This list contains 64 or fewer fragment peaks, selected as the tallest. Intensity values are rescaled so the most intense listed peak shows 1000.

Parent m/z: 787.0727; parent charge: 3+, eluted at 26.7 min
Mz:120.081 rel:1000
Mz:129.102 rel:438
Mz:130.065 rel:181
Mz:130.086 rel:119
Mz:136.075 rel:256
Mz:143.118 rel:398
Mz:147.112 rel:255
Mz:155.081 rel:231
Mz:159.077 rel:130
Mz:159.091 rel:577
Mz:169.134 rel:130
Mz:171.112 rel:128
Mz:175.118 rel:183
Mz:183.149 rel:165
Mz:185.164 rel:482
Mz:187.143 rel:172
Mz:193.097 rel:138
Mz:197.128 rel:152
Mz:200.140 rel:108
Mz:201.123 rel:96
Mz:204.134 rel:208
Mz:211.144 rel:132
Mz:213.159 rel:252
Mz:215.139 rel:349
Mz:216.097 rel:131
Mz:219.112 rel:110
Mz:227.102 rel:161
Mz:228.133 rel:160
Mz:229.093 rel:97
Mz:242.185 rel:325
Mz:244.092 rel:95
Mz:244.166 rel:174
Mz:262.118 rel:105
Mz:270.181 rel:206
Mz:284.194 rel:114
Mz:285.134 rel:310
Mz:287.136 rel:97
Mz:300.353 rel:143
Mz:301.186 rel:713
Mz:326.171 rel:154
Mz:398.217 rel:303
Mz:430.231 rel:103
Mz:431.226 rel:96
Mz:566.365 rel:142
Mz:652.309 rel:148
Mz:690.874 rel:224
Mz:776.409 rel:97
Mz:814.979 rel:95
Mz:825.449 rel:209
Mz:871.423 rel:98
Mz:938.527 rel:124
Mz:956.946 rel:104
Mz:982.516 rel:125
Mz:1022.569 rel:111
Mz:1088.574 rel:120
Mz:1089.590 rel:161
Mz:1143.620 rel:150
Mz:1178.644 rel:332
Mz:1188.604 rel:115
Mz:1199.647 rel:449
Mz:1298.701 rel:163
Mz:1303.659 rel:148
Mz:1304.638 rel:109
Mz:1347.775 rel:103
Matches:
#1 LVDTNGAGDAFVGGFLSQLVH(+57.02)GK: 40%
Precursor neutral mass: 2358.196 Da
Peak assignments: 147.112: y1, 204.134: y2, 398.217: y3, 825.449: y7, 938.527: y8, 1199.647: y11, 1298.701: y12, 213.159: b2, 129.102: y1-H2O, 130.086: y1-NH3, 185.164: a2, 244.092: AGD internal, 262.118: GGF internal, 120.081: F immonium

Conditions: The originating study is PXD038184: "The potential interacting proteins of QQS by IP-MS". Sampled organism(s): Arabidopsis thaliana. Recorded for this sample: material: anthers; time: flower stage 12-15; extract: immunoprecipitate. enzyme=trypsin. Peptides were fragmented with HCD and the spectra were recorded on LTQ.